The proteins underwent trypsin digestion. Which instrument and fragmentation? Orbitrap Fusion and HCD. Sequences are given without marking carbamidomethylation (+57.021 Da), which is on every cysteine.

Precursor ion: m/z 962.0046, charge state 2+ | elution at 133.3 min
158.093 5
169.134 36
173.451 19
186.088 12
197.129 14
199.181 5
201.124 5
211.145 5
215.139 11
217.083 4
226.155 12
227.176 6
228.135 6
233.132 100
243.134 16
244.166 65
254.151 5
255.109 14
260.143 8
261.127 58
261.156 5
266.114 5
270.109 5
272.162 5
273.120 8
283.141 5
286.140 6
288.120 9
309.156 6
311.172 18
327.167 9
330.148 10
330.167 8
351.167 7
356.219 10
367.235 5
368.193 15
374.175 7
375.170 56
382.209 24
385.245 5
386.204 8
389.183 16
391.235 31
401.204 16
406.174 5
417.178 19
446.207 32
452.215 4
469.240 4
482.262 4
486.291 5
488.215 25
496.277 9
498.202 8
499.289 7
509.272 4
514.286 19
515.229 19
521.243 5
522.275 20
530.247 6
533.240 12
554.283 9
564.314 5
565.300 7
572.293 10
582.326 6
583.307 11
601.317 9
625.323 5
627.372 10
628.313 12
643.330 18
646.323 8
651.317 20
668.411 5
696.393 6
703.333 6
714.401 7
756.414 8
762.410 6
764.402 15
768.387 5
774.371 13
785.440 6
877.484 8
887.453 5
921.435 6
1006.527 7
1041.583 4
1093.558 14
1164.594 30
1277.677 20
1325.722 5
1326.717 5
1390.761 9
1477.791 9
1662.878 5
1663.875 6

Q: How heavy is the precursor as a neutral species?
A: It is 1921.995 Da, since (m/z − 1.00728) × 2 gives that value.

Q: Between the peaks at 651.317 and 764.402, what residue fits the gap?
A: The gap amounts to 113.085; the matching residue is leucine or isoleucine (L/I) at residue mass 113.084.

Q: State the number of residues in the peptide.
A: It has 17 residues.

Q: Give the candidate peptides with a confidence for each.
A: M[Oxidation]INASLIASEIIEMFPK, confident, 99%

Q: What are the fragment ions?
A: 233.132 = a_2, 244.166 = y_2, 261.127 = b_2, 375.170 = b_3, 446.207 = b_4, 391.235 = y_3, 1164.594 = y_10, 382.209 = b_4-CH4SO, 522.275 = y_4, 1277.677 = y_11, 651.317 = y_5, 515.229 = b_5-H2O, 311.172 = b_3-CH4SO, 401.204 = int IASE, 243.134 = int EI, 764.402 = y_6, 197.129 = b_2-CH4SO, 1093.558 = y_9, 255.109 = int NAS-H2O, 186.088 = int NA, 628.313 = b_6-H2O, 533.240 = b_5, 226.155 = y_2-H2O, 215.139 = int EI-CO, 356.219 = int EII, 1477.791 = y_13, 288.120 = int ASE, 1390.761 = y_12, 386.204 = int INAS, 877.484 = y_7, 646.323 = b_6, 330.167 = int SEI, 273.120 = int NAS, 374.175 = int IEM, 1006.527 = y_8, 227.176 = int LI, 582.326 = b_6-CH4SO, 1663.875 = y_15 M+1, 228.135 = int IN, 254.151 = int ASL-H2O, 201.124 = int SL, 158.093 = int NA-CO, 270.109 = int ASE-H2O, 385.245 = int ASLI, 1662.878 = y_15, 272.162 = int ASL, 521.243 = int IEMF, 199.181 = int LI-CO, 217.083 = int SE, 469.240 = b_5-CH4SO

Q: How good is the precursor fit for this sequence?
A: Using the theoretical m/z of 962.0019, one obtains an error of +2.8 ppm.

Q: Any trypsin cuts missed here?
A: Missed cleavages: none.

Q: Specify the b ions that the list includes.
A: b2, b3, b4, b5 and b6.

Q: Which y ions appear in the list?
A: y2, y3, y4, y5, y6, y7, y8, y9, y10, y11, y12, y13 and y15.